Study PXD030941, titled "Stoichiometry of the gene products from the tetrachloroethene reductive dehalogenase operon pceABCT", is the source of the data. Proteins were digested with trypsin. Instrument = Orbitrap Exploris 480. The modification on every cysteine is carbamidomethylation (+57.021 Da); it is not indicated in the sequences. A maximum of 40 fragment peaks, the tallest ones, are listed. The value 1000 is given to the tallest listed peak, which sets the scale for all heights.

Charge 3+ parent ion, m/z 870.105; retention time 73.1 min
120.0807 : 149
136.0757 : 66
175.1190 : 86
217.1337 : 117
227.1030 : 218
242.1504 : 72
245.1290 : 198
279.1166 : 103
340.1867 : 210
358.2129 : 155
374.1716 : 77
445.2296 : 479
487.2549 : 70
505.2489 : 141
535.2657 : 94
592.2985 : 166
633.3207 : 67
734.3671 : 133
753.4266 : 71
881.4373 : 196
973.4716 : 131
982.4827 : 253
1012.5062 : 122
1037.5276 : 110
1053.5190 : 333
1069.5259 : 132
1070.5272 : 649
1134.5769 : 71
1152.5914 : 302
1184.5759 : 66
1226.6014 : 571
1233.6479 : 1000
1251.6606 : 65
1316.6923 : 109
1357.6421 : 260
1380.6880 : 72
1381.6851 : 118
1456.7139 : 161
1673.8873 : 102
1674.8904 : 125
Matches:
1. TRGPLLDSGDVDMVVATFTITEDR: 0.90
Mods: none; Molecular formula: C111H182N30O40S
Fragment ions: imm(F) at 120.0807, y1 at 175.1190, internal-TITE at 445.2296, y5 at 633.3207, y6 at 734.3671, b7 at 753.4266, y7 at 881.4373, y8 at 982.4827, b10 at 1012.5062, y9 at 1053.5190, y10-H2O at 1134.5769, y10 at 1152.5914, b12 at 1226.6014, y11-H2O at 1233.6479, y11 at 1251.6606, b13 at 1357.6421, b14 at 1456.7139